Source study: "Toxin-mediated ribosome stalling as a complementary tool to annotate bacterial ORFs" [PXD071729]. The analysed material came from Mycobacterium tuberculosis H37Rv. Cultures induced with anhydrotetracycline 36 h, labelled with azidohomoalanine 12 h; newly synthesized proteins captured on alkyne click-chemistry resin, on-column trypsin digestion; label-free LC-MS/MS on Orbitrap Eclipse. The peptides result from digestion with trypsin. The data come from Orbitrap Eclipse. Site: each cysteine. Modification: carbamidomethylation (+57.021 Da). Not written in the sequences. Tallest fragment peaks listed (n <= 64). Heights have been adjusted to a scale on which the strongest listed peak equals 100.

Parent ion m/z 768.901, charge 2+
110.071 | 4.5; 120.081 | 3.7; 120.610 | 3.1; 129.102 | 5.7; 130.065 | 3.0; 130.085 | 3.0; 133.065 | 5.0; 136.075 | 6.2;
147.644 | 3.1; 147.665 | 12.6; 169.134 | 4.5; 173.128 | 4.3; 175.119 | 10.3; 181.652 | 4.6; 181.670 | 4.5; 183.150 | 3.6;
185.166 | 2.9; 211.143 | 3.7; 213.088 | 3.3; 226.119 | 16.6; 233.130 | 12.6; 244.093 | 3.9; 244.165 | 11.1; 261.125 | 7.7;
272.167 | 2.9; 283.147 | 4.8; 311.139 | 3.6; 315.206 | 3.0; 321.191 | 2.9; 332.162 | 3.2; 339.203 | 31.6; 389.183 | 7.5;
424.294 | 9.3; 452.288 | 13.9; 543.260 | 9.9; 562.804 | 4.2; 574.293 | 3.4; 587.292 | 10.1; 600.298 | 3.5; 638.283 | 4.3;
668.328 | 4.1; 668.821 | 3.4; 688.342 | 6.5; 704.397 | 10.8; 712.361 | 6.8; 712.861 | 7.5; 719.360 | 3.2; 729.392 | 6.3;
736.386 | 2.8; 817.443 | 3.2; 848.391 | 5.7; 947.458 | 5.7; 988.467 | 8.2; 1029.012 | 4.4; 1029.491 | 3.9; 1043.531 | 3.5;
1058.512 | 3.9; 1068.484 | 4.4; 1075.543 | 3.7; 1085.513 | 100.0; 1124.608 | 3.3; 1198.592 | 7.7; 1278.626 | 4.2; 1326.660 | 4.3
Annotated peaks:
- y11, 1085.513
- b3, 339.203
- internal PQ, 226.119
- b4, 452.288
- y1, 175.119
- y6, 587.292
- y11^2, 543.260
- a4, 424.294
- y10, 988.467
- y12, 1198.592
- y14^2 13C, 712.861
- y14^2, 712.361
- y7, 688.342
- y11-NH3, 1068.484
- y13, 1326.660
- b2, 211.143
- a2, 183.150
- b3-H2O, 321.191
Candidate: LPQLPGGWTPNSGGR
P(correct): 99%
Modified residues: none
Calculated monoisotopic mass: 1535.7845 Da
Bond coverage: 8 of 14
Observed mass: 1535.787 Da
Order not fixed by the main ion series: G6-W8, P10-G14